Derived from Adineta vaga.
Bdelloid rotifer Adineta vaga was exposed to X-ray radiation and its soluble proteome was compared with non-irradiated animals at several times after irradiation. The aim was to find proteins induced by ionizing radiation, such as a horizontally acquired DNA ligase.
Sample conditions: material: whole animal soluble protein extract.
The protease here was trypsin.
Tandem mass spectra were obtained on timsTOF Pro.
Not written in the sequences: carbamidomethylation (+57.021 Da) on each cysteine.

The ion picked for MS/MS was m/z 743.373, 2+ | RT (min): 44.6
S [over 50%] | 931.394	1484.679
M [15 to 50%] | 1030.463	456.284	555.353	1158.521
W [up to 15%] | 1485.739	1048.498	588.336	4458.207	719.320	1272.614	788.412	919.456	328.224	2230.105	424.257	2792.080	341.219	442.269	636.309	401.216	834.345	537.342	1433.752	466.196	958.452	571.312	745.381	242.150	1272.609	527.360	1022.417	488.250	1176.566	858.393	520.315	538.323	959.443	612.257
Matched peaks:
- 401.22: y3+
- 488.25: y4+
- 719.32: y6+
- 834.35: y7+
- 931.39: y8+
- 466.20: y8++
- 1030.46: y9+
- 1158.52: y10+
- 636.31: y11++
- 328.22: b3+
- 456.28: b4+
- 555.35: b5+
- 537.34: b5-H2O+
- 538.32: b5-NH3+
- 527.36: a5+
- 1485.74: precursor+
- 242.15: int. IQ
- 341.22: int. IQV
Sequence: TIIQVPDCASPER 99%
Modifications: only the fixed ones; Monoisotopic mass: 1484.7293 Da; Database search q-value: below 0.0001